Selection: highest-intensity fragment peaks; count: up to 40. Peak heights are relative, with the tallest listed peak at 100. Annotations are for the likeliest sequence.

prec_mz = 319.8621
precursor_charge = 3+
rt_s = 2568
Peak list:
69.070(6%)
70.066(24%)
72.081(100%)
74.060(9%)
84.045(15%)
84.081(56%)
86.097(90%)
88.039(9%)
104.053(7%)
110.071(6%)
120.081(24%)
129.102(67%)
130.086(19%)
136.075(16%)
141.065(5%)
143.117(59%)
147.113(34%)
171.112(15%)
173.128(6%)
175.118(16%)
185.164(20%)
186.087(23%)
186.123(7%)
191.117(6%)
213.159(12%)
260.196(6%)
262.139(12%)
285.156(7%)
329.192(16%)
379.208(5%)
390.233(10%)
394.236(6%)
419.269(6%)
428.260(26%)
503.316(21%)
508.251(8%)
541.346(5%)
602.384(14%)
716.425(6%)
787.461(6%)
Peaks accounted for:
- y(1), 147.113
- y(1)^2, 74.060
- y(2), 262.139
- y(3), 390.233
- y(4), 503.316
- y(5), 602.384
- y(6), 716.425
- y(7), 787.461
- y(7)^2, 394.236
- b(2), 171.112
- y(1)-H2O, 129.102
- y(1)-NH3, 130.086
- a(2), 143.117
- int VL-CO, 185.164
- int AN, 186.087
- int VL, 213.159
- int VAN, 285.156
- imm V, 72.081
- imm K-NH3, 84.081
- imm L/I, 86.097
- imm D, 88.039
Ranked matches:
  AVANVLKDK (near certain)
Mods: none
Elemental formula: C42H76N12O13
Calculated monoisotopic mass: 956.5655 Da
Share of listed intensity explained: 74%
Cleavages seen: 7 of 8
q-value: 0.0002
Taxon: Saccharomyces cerevisiae
Observed mass: 956.564 Da

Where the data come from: The sample material stems from Saccharomyces cerevisiae. The sample: material: whole cell lysate, affinity pulldown eluate; medium: YPD; time: mid-exponential phase. The protease here was trypsin. Tandem mass spectra were obtained on Q Exactive.